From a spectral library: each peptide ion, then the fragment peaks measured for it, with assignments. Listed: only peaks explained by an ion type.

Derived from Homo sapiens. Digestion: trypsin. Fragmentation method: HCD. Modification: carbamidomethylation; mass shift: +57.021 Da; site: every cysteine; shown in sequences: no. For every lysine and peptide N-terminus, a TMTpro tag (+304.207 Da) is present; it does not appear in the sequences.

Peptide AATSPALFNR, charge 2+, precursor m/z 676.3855
112.087 21 immonium R-NH3
120.080 50 immonium F
158.092 25 y1-NH3
175.119 100 y1
256.129 14 internal SPA
272.135 38 y2-NH3
282.181 24 internal PAL
289.161 14 y2
305.215 30 intact tag
348.257 20 a1
357.176 8 internal ATSP
369.214 8 internal SPAL
376.252 56 b1
419.204 22 y3-NH3
429.250 14 internal PALF
436.230 20 y3
447.290 24 b2
532.285 10 y4-NH3
543.291 9 internal PALFN
548.338 32 b3
549.311 9 y4
607.375 9 a4
617.359 38 b4-H2O
635.367 65 b4
700.378 36 y6-NH3
717.404 62 y6
775.462 9 a6
787.407 15 y7-NH3
803.457 85 b6
804.445 47 y7
905.479 34 y8
916.540 40 b7
976.516 42 y9
1063.613 10 b8
Conf.: 0.99

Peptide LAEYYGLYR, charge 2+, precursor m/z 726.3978
112.087 11 immonium R-NH3
136.075 100 immonium Y
158.092 19 y1-NH3
175.119 82 y1
305.215 23 intact tag
321.155 32 y2-NH3
334.175 6 internal YGL
338.182 12 y2
364.149 8 internal AEY
384.155 11 internal YYG
390.304 20 a1
418.299 31 b1
434.235 5 y3-NH3
451.268 5 y3
489.336 20 b2
491.260 9 y4-NH3
497.239 5 internal YYGL
508.286 14 y4
513.197 3 internal EYYG
590.383 6 a3
618.379 49 b3
654.322 9 y5-NH3
671.349 14 y5
753.447 9 a4
781.441 46 b4
817.388 7 y6-NH3
834.412 67 y6
916.507 6 a5
944.503 13 b5
963.456 10 y7
1001.525 48 b6
1034.491 35 y8
1086.615 7 a7
1114.613 10 b7
Conf.: 0.99

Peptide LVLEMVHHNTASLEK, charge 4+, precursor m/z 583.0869
110.071 70 immonium H
281.680 9 y2-H2O++
305.215 25 intact tag
390.305 5 a1
418.300 41 b1
451.321 100 y1
517.368 45 b2
562.352 16 y2-H2O
563.834 6 b7++
580.364 60 y2
630.451 19 b3
632.362 6 b8++
689.383 7 b9++
693.448 6 y3
759.496 25 b4
780.480 11 y4
809.936 6 b12-H2O++
810.440 16 b12-NH3++
810.940 20 b12-NH3++ M+1
890.536 17 b5
989.604 16 b6
990.606 17 b6 M+1
1126.667 5 b7
1127.665 7 b7 M+1
Conf.: 0.99

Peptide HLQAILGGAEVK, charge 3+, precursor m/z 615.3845
110.071 27 immonium H
171.113 2 internal LG
186.088 2 internal GGA
200.103 2 internal QA
201.087 3 internal AE
221.641 6 b1++
228.134 4 internal LGG
242.149 3 internal LQ
278.183 6 b2++
305.215 10 intact tag
313.187 2 internal LQA
315.130 3 internal GGAE
342.212 92 b3++
369.218 3 b4-NH3++
377.731 100 b4++
414.280 6 a1
434.273 12 b5++
442.274 34 b1
451.321 47 y1
490.816 2 b6++
527.363 3 a2
547.835 2 b8++
550.389 19 y2
555.358 22 b2
636.391 2 y10-H2O++
679.433 10 y3
683.417 10 b3
726.459 2 a4
750.471 4 y4
754.453 16 b4
807.492 6 y5
864.509 23 y6
867.536 6 b5
977.600 8 y7
1072.669 5 y8-H2O
1073.666 5 y8-H2O M+1
1074.677 6 y8-H2O M+2
Conf.: 0.90

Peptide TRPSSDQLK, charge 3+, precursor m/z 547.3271
281.687 7 b2++
305.217 15 intact tag
387.151 5 internal PSSD
406.264 8 b1
438.767 17 y5-H2O++
451.322 60 y1
474.758 100 b6++
515.208 7 internal PSSDQ
538.787 21 b7++
541.321 9 p-H2O+++
545.338 34 b2-NH3
562.363 6 b2
564.406 24 y2
595.328 9 b8++
675.438 21 y3-NH3
692.463 32 y3
729.426 5 b4-NH3
894.524 5 y5
931.477 13 b6-NH3
948.507 41 b6
1059.539 9 b7-NH3
1076.564 19 b7
1078.610 13 y7
1161.655 26 a8
1189.648 10 b8
Conf.: 0.99